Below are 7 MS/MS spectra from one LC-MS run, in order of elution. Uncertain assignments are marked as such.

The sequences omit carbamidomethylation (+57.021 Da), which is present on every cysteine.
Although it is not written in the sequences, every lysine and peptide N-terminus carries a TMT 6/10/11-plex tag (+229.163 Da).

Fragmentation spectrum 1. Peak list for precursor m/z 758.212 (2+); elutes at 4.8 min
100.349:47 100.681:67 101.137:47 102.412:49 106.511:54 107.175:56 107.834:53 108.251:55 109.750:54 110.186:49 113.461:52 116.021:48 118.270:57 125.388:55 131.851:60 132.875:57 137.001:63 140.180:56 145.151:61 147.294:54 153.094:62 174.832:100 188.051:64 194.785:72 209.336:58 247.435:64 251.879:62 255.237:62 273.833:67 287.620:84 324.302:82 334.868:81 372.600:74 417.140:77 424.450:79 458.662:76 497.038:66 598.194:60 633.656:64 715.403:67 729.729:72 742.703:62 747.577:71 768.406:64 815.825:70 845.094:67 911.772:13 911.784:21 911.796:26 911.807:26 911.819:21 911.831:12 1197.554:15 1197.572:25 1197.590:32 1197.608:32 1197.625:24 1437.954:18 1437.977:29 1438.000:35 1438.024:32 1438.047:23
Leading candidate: unidentified

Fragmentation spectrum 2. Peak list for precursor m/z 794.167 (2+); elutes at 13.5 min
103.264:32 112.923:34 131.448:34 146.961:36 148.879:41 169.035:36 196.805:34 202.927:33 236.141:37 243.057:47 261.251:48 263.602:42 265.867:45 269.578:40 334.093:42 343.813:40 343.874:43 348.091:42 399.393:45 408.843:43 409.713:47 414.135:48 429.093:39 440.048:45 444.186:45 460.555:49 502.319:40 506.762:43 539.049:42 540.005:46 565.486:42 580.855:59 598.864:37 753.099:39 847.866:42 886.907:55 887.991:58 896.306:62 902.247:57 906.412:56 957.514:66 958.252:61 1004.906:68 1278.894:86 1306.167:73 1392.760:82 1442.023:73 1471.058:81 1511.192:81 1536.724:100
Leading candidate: unassigned

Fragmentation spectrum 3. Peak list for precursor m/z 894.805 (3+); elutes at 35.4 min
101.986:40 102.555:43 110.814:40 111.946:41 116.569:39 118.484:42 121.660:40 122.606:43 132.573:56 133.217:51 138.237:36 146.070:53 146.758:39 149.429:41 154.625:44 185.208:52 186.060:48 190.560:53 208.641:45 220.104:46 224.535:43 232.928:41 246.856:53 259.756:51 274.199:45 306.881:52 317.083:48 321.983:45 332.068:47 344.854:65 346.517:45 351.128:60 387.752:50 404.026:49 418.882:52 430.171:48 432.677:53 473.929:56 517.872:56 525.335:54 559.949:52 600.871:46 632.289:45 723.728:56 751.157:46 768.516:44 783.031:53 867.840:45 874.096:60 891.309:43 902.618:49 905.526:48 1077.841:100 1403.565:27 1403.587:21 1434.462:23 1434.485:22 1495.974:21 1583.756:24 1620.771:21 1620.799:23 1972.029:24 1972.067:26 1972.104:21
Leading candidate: not identified

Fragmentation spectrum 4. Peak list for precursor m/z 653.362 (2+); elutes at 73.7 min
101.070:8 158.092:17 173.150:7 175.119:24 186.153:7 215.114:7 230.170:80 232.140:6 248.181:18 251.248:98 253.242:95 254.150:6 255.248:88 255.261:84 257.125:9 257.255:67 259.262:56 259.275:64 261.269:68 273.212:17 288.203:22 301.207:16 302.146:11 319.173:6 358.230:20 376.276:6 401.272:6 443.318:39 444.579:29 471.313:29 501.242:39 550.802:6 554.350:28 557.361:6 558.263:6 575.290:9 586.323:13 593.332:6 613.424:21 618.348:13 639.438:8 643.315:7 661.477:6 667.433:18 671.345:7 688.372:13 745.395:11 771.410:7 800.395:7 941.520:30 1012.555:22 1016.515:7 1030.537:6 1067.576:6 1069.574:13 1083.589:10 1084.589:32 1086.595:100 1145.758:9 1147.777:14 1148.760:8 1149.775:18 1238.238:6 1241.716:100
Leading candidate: no confident match

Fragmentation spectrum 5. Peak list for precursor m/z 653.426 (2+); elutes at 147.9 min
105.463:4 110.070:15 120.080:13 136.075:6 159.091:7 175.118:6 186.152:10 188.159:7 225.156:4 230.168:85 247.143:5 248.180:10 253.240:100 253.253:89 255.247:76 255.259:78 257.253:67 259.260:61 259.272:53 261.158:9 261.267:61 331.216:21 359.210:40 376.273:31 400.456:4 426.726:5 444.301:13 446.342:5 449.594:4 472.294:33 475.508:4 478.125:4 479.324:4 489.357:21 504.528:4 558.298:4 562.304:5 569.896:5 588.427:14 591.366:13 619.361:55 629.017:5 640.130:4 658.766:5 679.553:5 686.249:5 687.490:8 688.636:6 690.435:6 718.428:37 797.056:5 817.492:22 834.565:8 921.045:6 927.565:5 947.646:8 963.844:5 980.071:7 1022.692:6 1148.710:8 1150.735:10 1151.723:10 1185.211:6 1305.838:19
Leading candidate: ELFVVLK (prob. 45%) / EIFVVLK (prob. 45%)
Peak labels for the leading candidate: 376.273: y1, 489.357: y2, 588.427: y3, 687.490: y4, 834.565: y5, 947.646: y6, 359.210: b1, 472.294: b2, 619.361: b3, 718.428: b4, 817.492: b5, 331.216: a1, 444.301: a2, 591.366: a3, 690.435: a4, 1305.838: parent, 120.080: imm(F), 230.168: cleaved tag

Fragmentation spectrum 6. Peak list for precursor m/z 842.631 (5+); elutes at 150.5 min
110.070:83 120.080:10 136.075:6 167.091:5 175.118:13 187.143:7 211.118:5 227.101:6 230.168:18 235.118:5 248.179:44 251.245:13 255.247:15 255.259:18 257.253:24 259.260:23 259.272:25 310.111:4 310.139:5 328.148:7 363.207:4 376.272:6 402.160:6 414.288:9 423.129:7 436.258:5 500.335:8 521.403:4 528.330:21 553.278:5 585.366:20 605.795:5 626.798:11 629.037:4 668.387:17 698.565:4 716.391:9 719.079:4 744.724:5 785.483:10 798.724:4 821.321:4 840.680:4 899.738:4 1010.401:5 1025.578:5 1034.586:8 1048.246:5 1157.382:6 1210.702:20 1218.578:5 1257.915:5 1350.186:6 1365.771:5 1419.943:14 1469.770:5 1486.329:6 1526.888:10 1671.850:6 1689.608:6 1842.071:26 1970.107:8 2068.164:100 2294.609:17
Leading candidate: unassigned

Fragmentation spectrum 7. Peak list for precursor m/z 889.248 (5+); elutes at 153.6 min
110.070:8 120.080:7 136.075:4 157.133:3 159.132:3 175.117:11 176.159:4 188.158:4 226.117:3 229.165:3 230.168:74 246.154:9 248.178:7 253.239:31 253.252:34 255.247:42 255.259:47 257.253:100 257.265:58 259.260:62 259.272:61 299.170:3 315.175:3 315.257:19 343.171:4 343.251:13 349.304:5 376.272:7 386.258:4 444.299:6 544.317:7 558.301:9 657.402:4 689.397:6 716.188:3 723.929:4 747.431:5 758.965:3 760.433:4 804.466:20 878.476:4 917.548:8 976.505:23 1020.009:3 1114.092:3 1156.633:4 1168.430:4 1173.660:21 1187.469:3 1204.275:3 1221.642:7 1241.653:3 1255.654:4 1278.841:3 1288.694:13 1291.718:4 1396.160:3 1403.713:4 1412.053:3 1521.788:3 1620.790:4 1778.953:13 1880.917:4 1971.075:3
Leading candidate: unidentified

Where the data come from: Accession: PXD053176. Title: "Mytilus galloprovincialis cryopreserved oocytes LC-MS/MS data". Taxon: Mytilus galloprovincialis. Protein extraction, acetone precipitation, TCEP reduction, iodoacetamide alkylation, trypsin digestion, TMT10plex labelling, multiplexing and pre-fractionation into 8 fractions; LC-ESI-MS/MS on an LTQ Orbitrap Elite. Sample conditions: material: oocytes; multiplexed conditions: seawater control, DMSO 1.5 M, ethylene glycol 1.5 M, each cryoprotectant with flash freezing or monitored slow freezing; fraction: 7. Digested with trypsin. Acquired on LTQ Orbitrap Elite.